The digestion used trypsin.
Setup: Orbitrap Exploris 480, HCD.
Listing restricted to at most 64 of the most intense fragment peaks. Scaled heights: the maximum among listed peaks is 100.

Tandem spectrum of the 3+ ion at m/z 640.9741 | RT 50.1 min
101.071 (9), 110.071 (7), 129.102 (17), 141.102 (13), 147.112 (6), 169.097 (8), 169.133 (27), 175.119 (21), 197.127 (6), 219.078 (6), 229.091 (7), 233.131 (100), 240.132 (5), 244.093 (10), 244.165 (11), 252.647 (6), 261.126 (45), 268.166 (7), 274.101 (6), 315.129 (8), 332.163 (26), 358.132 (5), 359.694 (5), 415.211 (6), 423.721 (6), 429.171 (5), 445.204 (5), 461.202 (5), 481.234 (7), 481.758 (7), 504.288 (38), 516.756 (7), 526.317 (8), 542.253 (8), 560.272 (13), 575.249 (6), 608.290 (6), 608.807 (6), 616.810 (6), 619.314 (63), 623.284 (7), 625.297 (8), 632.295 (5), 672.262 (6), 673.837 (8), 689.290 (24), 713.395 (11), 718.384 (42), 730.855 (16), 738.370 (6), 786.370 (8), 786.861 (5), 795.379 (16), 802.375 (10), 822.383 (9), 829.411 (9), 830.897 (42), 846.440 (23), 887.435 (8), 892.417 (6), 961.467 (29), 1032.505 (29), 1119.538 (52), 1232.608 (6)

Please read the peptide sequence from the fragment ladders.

The precursor appears at m/z 640.9741 with charge 3+; its neutral mass is 1919.900 Da.

Beginning at water plus a proton (19.018), read the y ions from the C-terminus:
y1 175.119: +156.101 = R
y ion 504.288: +329.169 = an open gap
y ion 619.314: +115.026 = D
y ion 718.384: +99.070 = V
y ion 846.440: +128.056 = Q
y ion 961.467: +115.027 = D
y ion 1032.505: +71.038 = A
y ion 1119.538: +87.033 = S
y ion 1232.608: +113.070 = L/I
Remaining mass between the last y ion and MH+: 688.30 = an open gap

From a start of one proton (1.007), the b ions read from the N-terminal end:
b2 261.126: +260.119 = a gap (could be L/I + M(+15.99), or P + Y, in either order)
b3 332.163: +71.037 = A
b4 461.202: +129.039 = E
b5 575.249: +114.047 = N
b6 689.290: +114.041 = N
b7 802.375: +113.085 = L/I

Partial sequence: <260.119>AENNLSADQVD<329.169>R. L stands for leucine or isoleucine, which have the same mass.

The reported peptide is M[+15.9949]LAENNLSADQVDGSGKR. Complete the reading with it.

The gap of 260.119 is M[+15.9949]L, calculated 260.119.
The gap of 329.169 is GSGK, calculated 329.170.
Whole peptide: calculated 1919.901 Da, measured 1919.900.

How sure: 0.99
Ions assigned: 101.071 immonium Q, 175.119 y1, 197.127 b2-64, 229.091 int. NN, 233.131 a2, 244.093 int. EN, 252.647 y5(2+), 261.126 b2, 268.166 b3-64, 274.101 int. SAD, 315.129 int. AEN, 332.163 b3, 358.132 int. ENN, 359.694 y7(2+), 415.211 y8-17(2+), 423.721 y8(2+), 429.171 int. AENN, 461.202 b4, 481.234 y9(2+), 504.288 y5, 516.756 y10(2+), 560.272 y11(2+), 575.249 b5, 616.810 y12(2+), 619.314 y6, 672.262 b6-17, 673.837 y13(2+), 689.290 b6, 718.384 y7, 730.855 y14(2+), 786.370 y15-18(2+), 786.861 y15-17(2+), 795.379 y15(2+), 802.375 b7, 822.383 y16-17(2+), 829.411 y8-17, 830.897 y16(2+), 846.440 y8, 887.435 y17(2+), 961.467 y9, 1032.505 y10, 1119.538 y11, 1232.608 y12